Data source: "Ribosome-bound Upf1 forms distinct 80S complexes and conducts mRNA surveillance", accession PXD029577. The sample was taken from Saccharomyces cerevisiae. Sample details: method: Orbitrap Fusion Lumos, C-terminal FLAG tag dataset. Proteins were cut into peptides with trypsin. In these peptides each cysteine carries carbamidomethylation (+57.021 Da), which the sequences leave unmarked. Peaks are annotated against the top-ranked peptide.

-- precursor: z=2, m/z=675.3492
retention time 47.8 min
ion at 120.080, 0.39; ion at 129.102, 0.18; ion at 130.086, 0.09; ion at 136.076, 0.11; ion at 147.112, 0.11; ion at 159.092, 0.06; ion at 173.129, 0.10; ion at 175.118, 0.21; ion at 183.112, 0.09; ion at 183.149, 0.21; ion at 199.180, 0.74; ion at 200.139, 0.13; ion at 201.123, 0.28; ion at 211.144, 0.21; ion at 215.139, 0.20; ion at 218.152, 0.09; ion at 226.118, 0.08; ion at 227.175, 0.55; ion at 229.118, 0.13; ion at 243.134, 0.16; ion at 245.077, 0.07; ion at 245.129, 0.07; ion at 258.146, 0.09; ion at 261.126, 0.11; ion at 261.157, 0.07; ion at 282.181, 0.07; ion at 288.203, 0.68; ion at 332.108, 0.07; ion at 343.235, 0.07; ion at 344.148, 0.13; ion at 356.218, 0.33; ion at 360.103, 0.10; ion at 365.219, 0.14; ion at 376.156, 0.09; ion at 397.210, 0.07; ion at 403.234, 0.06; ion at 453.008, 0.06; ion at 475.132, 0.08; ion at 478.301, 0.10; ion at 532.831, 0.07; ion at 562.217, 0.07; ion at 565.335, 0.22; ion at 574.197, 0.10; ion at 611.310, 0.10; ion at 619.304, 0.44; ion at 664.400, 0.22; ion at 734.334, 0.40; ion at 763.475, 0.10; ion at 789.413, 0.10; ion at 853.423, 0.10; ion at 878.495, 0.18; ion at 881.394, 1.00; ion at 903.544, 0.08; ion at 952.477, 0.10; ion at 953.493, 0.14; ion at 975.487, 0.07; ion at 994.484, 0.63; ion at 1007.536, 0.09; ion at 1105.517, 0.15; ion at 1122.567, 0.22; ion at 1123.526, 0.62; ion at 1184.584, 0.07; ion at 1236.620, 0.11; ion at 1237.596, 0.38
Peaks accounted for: 120.080 imm. F | 175.118 y1 | 199.180 a2 | 201.123 int. DI-CO | 215.139 int. LE-CO | 227.175 b2 | 229.118 int. DI | 243.134 int. LE | 245.077 int. ED | 261.157 int. LF | 288.203 y2 | 332.108 int. DSE | 356.218 b3 | 403.234 y3 | 619.304 y5 | 734.334 y6 | 881.394 y7 | 994.484 y8 | 1105.517 y9-H2O | 1123.526 y9 | 1236.620 y10
Candidate: LLELFDSEDIR (high)
PTMs: none
Formula: C60H96N14O21
Calculated mass: 1348.6874 Da
Bonds covered: 9 of 10
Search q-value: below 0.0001
Source protein: Serine/threonine-protein phosphatase 2A 56 kDa regulatory subunit delta isoform (RTS1, P38903)
Residues: 416-426
Observed mass: 1348.684 Da
Residues the ladder does not order: S7-E8